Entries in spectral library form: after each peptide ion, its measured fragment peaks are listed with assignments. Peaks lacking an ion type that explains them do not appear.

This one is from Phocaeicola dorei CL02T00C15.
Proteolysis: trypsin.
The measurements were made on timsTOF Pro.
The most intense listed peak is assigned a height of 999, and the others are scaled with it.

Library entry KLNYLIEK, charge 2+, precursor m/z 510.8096
258.145 : 351 (y2-H2O)
276.153 : 147 (y2)
339.196 : 117 (b3-NH3)
389.240 : 266 (y3)
391.198 : 483 (int. LNY)
502.266 : 396 (b4-NH3)
502.297 : 715 (precursor-NH3²⁺)
504.278 : 301 (int. LNYL)
519.293 : 176 (b4)
615.350 : 293 (b5-NH3)
632.375 : 796 (b5)
665.391 : 340 (y5)
717.461 : 206 (a6)
745.463 : 329 (b6)
761.422 : 127 (y6-H2O)
762.406 : 144 (y6-NH3)
779.429 : 999 (y6)
874.492 : 204 (b7)
892.513 : 603 (y7)
Match probability: 99%